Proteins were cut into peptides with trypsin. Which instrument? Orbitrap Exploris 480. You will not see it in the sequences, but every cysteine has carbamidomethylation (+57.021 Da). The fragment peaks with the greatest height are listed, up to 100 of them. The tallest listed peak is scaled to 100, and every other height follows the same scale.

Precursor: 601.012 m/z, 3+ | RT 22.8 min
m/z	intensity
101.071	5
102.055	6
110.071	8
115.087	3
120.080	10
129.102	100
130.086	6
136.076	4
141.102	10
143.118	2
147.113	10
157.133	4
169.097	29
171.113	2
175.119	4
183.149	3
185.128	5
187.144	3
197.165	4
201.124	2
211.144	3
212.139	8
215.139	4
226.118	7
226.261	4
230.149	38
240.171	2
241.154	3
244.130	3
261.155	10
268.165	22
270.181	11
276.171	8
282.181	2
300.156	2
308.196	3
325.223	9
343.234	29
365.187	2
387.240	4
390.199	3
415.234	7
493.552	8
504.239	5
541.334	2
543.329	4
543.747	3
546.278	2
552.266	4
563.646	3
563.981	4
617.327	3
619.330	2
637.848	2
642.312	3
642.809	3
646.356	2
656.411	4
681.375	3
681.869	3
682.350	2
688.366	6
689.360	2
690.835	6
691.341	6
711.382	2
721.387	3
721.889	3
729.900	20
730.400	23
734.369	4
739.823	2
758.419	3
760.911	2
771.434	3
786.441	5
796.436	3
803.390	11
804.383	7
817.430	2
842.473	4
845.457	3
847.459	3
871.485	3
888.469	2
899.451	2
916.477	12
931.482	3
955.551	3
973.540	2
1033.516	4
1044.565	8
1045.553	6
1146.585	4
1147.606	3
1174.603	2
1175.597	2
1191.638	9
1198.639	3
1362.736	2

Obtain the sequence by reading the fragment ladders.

The precursor sits at m/z 601.012 with charge 3+, so the neutral mass is 1800.014 Da.

y ions, from the C-terminus, starting at water plus a proton (19.018):
y1 147.113: +128.095 = K
y2 261.155: +114.042 = N
y3 390.199: +129.044 = E
y4 504.239: +114.040 = N
y5 617.327: +113.088 = L/I
y6 688.366: +71.039 = A
y7 803.390: +115.024 = D
y8 916.477: +113.087 = L/I
y9 1044.565: +128.088 = K
y10 1191.638: +147.073 = F
The gap from the last y ion to the whole peptide (MH+) is 609.38, which corresponds to an unread stretch

Beginning at a proton (1.007), read the b ions from the N-terminus:
b2 230.149: +229.142 = a gap that fits K + T (order open)
b3 343.234: +113.085 = L/I

The complement of y 1191.638 lies 267.16 from b 343.234: an unread stretch

Result: {229.142}L{267.16}FKLDALNENK, incomplete where a mass is shown. L is written for L/I.

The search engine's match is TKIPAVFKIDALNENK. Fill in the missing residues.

Gap 229.142 -> TK (229.143)
Gap 267.16 -> PAV (267.158)
The whole peptide comes to 1800.015 Da, against 1800.014 measured.

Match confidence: almost certain
Fragment assignments:
- 147.113: y1
- 261.155: y2
- 390.199: y3
- 504.239: y4
- 617.327: y5
- 688.366: y6
- 803.390: y7
- 916.477: y8
- 1044.565: y9
- 1191.638: y10
- 681.375: y12++
- 729.900: y13++
- 786.441: y14++
- 230.149: b2
- 343.234: b3
- 129.102: y1-H2O
- 130.086: y1-NH3
- 244.130: y2-NH3
- 300.156: y5-H2O++
- 899.451: y8-NH3
- 1174.603: y10-NH3
- 721.387: y13-NH3++
- 212.139: b2-H2O
- 325.223: b3-H2O
- 268.165: internal PAV
- 282.181: internal IPA
- 415.234: internal PAVF
- 543.329: internal PAVFK
- 656.411: internal PAVFKI
- 102.055: imm E
- 120.080: imm F
- 721.889: y13-NH3++ isotope
- 730.400: y13++ isotope
- 1175.597: y10-NH3 isotope